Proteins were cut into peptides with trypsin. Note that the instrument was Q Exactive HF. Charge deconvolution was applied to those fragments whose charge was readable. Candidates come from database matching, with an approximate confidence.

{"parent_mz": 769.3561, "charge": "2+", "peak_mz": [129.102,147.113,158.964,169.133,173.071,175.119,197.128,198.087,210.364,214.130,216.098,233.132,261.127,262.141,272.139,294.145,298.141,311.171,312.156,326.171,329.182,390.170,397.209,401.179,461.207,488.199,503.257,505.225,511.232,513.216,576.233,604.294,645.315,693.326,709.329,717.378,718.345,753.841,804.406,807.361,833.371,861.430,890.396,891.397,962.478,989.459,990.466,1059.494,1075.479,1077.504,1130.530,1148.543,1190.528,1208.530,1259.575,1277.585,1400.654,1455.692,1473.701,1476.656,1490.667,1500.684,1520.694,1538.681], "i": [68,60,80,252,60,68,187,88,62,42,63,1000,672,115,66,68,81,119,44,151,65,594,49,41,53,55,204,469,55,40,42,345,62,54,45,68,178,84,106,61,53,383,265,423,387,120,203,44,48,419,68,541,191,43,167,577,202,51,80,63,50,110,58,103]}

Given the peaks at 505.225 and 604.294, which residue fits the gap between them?
Here the gap is 99.069, a match for valine (V) with its residue mass of 99.068.

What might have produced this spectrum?
M(ox)LEADTGSIVNEDK (prob. 0.99)

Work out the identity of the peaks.
ion	m/z
y1-H2O	129.102
y1	147.113
b2-CH4SO	197.128
a2	233.132
b2	261.127
y2	262.141
b3-CH4SO	326.171
b3	390.170
b4-CH4SO	397.209
b4	461.207
y4-NH3	488.199
y4	505.225
b5	576.233
y5	604.294
y6	717.378
y7	804.406
y8	861.430
y9	962.478
y10-H2O	1059.494
y10	1077.504
y11-H2O	1130.530
y11	1148.543
y12-H2O	1259.575
y12	1277.585

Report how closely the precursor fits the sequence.
Calc. m/z 769.3562, error -0.1 ppm.